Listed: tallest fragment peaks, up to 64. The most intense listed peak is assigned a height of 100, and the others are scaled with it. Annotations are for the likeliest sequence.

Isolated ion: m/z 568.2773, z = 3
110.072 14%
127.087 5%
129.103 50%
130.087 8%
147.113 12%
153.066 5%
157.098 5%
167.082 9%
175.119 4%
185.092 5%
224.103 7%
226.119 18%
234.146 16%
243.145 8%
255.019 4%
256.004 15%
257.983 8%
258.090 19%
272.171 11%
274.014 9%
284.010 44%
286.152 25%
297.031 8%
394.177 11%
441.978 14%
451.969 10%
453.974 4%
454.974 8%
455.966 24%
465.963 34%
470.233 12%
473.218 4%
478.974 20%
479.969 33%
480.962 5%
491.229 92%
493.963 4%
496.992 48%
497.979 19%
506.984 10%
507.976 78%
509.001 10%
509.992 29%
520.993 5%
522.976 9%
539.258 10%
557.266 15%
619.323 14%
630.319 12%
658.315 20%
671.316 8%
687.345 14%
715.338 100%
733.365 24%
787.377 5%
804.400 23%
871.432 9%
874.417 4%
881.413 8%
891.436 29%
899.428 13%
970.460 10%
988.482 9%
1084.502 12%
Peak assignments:
129.10  y1-H2O
130.09  y1-NH3
147.11  y1
157.10  internal-PS-CO
167.08  internal-PS-H2O
185.09  internal-PS
234.15  y2
243.15  internal-NK
258.09  internal-PC[Carbamidomethyl]
286.15  b2
394.18  y3
470.23  b4
473.22  y4-H2O
491.23  y4
539.26  b5-H2O
557.27  b5
619.32  y5
630.32  a6
658.32  b6
687.35  a7
715.34  b7
733.37  y6
804.40  y7
871.43  a9
874.42  y8-NH3
881.41  b9-H2O
891.44  y8
899.43  b9
970.46  b10
988.48  y9
1084.50  b11
Proposed sequence: [Acetyl]-SRPSSTGPSANKPC[Carbamidomethyl]SK, probability 0.99
Modifications: acetylation on the N-terminus and carbamidomethylation on C14 | Calculated monoisotopic mass: 1701.8104 Da | Precursor mass error: -0.2 ppm | Explained intensity: 53% | From protein: E3 ubiquitin-protein ligase SIAH2 (SIAH2, O43255) | Position in protein: 2-17 | Observed mass: 1701.810 Da | Order not fixed by the main ion series: S1-R2, P3-S4

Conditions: The sample analysed here came from Homo sapiens. Sample conditions: strain: HEK293T; material: cells; method: Q Exactive, data-dependent MS/MS. Proteins were cut into peptides with trypsin. Frag. method: HCD.